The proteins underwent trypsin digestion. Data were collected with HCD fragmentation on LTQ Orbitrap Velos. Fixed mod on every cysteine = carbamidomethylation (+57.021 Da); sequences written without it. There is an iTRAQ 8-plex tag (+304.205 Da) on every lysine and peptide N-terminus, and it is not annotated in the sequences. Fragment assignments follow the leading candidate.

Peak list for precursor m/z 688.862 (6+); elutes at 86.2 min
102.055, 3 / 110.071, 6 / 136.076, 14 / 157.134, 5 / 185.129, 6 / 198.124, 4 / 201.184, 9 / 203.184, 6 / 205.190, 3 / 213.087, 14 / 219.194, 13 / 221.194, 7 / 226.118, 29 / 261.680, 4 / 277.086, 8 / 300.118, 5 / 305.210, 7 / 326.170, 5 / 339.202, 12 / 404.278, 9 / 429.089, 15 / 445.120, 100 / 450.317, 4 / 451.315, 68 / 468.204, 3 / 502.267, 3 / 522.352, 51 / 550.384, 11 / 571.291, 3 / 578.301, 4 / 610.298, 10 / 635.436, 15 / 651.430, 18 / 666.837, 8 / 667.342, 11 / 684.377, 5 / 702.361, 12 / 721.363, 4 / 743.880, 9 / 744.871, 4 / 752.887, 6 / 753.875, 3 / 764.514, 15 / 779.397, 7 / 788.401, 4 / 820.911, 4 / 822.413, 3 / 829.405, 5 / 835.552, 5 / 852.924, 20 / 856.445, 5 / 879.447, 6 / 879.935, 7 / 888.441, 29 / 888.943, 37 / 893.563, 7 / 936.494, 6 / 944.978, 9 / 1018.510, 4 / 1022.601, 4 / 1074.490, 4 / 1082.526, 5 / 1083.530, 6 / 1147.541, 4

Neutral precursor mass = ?
4127.128 Da = 6 × (m/z − 1.00728).

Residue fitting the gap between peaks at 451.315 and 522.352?
Peak-to-peak difference 71.037; matches alanine (A), residue mass 71.037.

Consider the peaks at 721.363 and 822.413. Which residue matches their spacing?
With a residue mass of 101.048, threonine (T) matches the gap of 101.050.

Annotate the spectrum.
y(1) = 451.315, y(2) = 522.352, y(2)++ = 261.680, y(3) = 635.436, y(5) = 835.552, b(1) = 404.278, b(4) = 721.363, b(5) = 822.413, b(7) = 1082.526, b(8)++ = 610.298, b(9)++ = 666.837, b(10)++ = 702.361, b(11)++ = 752.887, b(12)++ = 788.401, b(13)++ = 852.924, b(14)++ = 888.441, b(15)++ = 944.978, b(16)++ = 1018.510, b(11)-H2O++ = 743.880, b(12)-H2O++ = 779.397, b(14)-H2O++ = 879.447, LA-CO internal = 157.134, LA internal = 185.129, PQ-CO internal = 198.124, PD internal = 213.087, PQ internal = 226.118, M(ox)E internal = 277.086, SPD internal = 300.118, PDL internal = 326.170, LPQ internal = 339.202, PQLY internal = 502.267, imm E = 102.055, imm H = 110.071, imm Y = 136.076, intact tag = 305.210, b(9)++ iso1 = 667.342, b(14)-H2O++ iso1 = 879.935, b(14)++ iso1 = 888.943, b(7) iso1 = 1083.530

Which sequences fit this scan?
VSDDTIM(ox)HLATAEALM(ox)EAGSSPDLPQLYSLLAK [99%]

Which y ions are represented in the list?
y1, y2, y3 and y5.